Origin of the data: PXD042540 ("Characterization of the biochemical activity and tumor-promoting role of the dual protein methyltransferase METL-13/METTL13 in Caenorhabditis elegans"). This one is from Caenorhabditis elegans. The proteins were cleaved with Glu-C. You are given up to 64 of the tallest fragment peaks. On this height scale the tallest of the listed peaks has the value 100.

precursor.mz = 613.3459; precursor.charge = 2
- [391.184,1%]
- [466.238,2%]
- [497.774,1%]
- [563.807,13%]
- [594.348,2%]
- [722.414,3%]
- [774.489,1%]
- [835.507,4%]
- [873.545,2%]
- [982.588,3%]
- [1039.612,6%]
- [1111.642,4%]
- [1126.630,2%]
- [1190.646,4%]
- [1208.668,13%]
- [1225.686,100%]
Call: VSGFIKKIGYN
Certainty: 99%
Modifications: none | Calculated mass: 1224.6867 Da | Mass error: -7.7 ppm | Intensity explained: 21% | Cleavages seen: 7 of 10 | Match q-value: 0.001 | Protein: Elongation factor 1-alpha (eef-1A.1, P53013) | Residues: 174-184 | Organism: Caenorhabditis elegans | Termini: one end was not made by the enzyme | Residues the ladder does not order: G9-N11
Peak annotations:
* 466.238 = y4+
* 563.807 = y10++
* 722.414 = y6+
* 835.507 = y7+
* 873.545 = b8+
* 982.588 = y8+
* 1039.612 = y9+
* 1126.630 = y10+